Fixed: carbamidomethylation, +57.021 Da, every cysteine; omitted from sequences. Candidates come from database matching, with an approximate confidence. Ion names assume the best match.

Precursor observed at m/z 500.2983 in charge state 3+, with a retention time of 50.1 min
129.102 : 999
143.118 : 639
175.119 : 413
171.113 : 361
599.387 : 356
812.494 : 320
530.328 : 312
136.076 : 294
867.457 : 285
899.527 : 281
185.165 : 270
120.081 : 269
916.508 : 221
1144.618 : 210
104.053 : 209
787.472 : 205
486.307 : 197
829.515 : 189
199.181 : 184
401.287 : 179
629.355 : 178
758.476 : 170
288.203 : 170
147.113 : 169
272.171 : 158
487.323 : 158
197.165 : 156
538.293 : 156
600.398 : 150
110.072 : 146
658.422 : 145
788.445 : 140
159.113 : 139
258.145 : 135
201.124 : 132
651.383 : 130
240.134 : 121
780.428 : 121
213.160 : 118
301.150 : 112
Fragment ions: y1 at 175.119, y4 at 530.328, y7 at 916.508, y9 at 1144.618, y6 at 787.472, y3 at 401.287, y10++ at 629.355, y2 at 288.203, y5 at 658.422
Putative IDs:
  KLIDIEEKEILR 0.99
Calculated monoisotopic mass: 1497.8766 Da
Precursor error: -2.4 ppm
Intensity explained: 22%
Neutral mass: 1497.873 Da

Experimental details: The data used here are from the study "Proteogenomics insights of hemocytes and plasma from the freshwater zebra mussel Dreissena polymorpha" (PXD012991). The sample derives from Dreissena polymorpha. Digestion: trypsin. Acquired on Q Exactive.